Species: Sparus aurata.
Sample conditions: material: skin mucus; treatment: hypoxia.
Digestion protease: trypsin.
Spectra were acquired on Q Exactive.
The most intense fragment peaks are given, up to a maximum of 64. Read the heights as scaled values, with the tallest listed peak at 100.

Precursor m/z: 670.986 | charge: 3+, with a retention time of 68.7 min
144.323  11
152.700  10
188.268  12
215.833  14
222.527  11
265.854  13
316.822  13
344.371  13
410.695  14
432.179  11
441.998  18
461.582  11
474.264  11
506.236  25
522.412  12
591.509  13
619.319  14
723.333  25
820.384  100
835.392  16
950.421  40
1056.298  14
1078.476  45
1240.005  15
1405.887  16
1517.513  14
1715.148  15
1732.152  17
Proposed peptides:
1. RYADLTDDQLPSC[+57.0215]ESLK (prob. 0.90)
Modifications: carbamidomethylation on C13
Formula: C84H135N23O32S
Calculated mass: 2009.9364 Da
Backbone bonds with an ion: 7 of 16
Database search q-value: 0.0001
Protein: Phosphoglycerate mutase (pgam1b, A0A671TEY4)
Location: 141-157
Protein's organism: Sparus aurata
Order taken from the database: R1-D4, T6-D7, S12-K17
Peak assignments: 820.384 = y7 | 1078.476 = b9 | 950.421 = b8 | 723.333 = y6 | 506.236 = b4 | 835.392 = b7 | 619.319 = b5 | 410.695 = y7^2